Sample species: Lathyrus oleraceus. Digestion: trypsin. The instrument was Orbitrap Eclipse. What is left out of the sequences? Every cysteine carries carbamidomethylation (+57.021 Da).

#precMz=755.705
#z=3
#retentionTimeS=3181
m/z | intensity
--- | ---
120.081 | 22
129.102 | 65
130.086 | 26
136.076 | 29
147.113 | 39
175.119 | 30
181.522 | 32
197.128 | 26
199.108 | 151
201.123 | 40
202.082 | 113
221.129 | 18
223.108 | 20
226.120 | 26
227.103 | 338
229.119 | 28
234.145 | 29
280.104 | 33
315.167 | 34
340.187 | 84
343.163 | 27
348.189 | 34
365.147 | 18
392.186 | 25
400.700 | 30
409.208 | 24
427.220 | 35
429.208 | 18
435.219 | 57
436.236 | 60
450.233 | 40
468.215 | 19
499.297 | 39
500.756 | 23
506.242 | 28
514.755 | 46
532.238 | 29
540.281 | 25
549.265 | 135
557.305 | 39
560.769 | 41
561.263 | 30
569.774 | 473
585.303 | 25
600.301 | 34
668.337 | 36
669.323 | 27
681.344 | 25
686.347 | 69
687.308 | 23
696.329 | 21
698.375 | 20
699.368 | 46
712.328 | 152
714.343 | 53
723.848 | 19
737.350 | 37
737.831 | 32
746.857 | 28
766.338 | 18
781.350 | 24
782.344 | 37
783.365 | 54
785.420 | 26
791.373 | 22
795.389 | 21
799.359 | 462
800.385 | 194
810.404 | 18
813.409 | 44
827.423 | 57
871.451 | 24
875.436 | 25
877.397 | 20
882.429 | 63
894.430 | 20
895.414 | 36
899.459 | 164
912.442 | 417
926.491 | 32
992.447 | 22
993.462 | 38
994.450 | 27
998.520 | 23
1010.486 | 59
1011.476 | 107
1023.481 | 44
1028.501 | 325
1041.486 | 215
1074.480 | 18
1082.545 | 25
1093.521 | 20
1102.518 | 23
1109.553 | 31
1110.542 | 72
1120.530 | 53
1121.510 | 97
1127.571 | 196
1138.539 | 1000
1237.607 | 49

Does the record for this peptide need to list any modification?
No reportable modification.

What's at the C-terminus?
Lysine (K)

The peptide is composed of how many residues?
20 residues long.

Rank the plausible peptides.
SNLNKENVEVPEISYNSNSK - 99%

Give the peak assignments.
y1-H2O 129.102
y1-NH3 130.086
immonium Y 136.076
y1 147.113
int. VP 197.128
int. PE-CO 199.108
int. IS 201.123
b2 202.082
int. PE 227.103
int. VE 229.119
y2 234.145
b3 315.167
int. PEI 340.187
int. ENV 343.163
y3 348.189
int. SYN 365.147
b7-NH3^2 392.186
b7^2 400.700
int. PEIS 427.220
b4 429.208
y4 435.219
b8^2 450.233
b9-NH3^2 506.242
b9^2 514.755
y5-NH3 532.238
b5-NH3 540.281
y5 549.265
b5 557.305
y10-H2O^2 560.769
y10-NH3^2 561.263
y10^2 569.774
b6-H2O 668.337
b6-NH3 669.323
b6 686.347
y6 712.328
y7-H2O 781.350
b7-NH3 783.365
y7 799.359
b7 800.385
b8-NH3 882.429
y8-H2O 894.430
y8-NH3 895.414
b8 899.459
y8 912.442
b9-H2O 1010.486
b9-NH3 1011.476
y9-H2O 1023.481
b9 1028.501
y9 1041.486
b10-H2O 1109.553
b10-NH3 1110.542
y10-H2O 1120.530
y10-NH3 1121.510
b10 1127.571
y10 1138.539
y11 1237.607

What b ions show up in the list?
b2, b3, b4, b5, b6, b7, b8, b9 and b10.

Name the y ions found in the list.
y1, y2, y3, y4, y5, y6, y7, y8, y9, y10 and y11.

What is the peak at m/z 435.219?
m/z 435.219 is labelled y4, which refers to the last 4 residues (SNSK), charge 1+.